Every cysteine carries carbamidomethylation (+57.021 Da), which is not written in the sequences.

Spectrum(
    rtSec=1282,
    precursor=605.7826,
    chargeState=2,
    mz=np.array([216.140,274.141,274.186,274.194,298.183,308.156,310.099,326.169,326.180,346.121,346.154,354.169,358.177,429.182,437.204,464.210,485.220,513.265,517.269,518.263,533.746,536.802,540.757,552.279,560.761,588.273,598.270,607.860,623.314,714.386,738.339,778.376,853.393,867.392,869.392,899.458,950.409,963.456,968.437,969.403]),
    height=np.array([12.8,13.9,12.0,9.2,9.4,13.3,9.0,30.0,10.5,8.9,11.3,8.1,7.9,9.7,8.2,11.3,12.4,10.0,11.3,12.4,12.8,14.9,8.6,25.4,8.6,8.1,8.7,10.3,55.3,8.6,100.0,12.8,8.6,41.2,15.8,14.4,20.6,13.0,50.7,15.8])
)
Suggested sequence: EITEDAYDVR [almost certain]
Formula: C51H79N13O21; Intensity explained: 49%; Protein: NarH, respiratory nitrate reductase, beta subunit (narH, Q577B3); Location: 463-472; Protein's organism: Brucella abortus; Observed mass: 1209.551 Da; Stretches of unproven order: E1-I2, Y7-D8, V9-R10
Interpreted peaks:
m/z 274.19: y(2)
m/z 326.17: b(3)-H2O
m/z 552.28: y(4)
m/z 623.31: y(5)
m/z 738.34: y(6)
m/z 867.39: y(7)
m/z 950.41: y(8)-H2O
m/z 968.44: y(8)

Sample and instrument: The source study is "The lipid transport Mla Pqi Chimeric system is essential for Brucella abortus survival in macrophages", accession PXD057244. The biological material was derived from Brucella abortus. Conditions of this sample: material: cell lysate; extract: Strep-tag affinity pull-down of MpcA (MagStrep XT beads). Cleavage enzyme: trypsin. Run on timsTOF Pro.